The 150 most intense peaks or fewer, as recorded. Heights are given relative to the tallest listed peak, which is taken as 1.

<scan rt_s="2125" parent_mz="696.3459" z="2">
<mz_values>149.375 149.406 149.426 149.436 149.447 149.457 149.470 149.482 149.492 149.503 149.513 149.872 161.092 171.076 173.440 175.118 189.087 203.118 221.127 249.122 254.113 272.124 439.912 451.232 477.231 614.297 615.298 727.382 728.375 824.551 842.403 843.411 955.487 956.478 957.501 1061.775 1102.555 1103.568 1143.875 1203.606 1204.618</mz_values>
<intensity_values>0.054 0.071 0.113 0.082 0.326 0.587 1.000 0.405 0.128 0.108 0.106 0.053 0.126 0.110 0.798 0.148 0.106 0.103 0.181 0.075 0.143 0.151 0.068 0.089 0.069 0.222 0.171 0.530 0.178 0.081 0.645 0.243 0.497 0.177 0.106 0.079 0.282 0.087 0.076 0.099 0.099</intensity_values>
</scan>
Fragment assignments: 175.118 is y1 +R, 451.232 is y3 +FE, 614.297 is y4 +Y, 727.382 is y5 +I, 842.403 is y6 +D, 955.487 is y7 +L, 1102.555 is y8 +F, 1203.606 is y9 +T, 189.087 is b2 +TS, 171.076 is b2-H2O, 272.124 is b3-H2O, 161.092 is a2, 477.231 is internal TFLD, 615.298 is y4 isotope, 843.411 is y6 isotope, 1204.618 is y9 isotope
Proposed peptides:
* TSTFLDIYFER [near certain]
Molecular formula: C65H94N14O20 | Precursor error: +0.3 ppm | Share of listed intensity explained: 41% | Protein match: Formate acetyltransferase (plfB, Q189V5) | Location: 268-278 | Organism: Clostridioides difficile | Order not shown by the fragments: T1-S2, F9-E10

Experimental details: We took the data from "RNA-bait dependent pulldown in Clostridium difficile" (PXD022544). Sample from Clostridioides difficile 630. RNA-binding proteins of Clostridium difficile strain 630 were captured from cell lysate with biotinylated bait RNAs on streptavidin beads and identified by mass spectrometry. Bait RNAs coupled to adaptor-biotin streptavidin Dynabeads M-270; lysate applied, washed, eluted with LDS sample buffer; LC-MS/MS on Orbitrap Fusion. Proteolysis: trypsin. How were the spectra acquired? On Orbitrap Fusion, using HCD.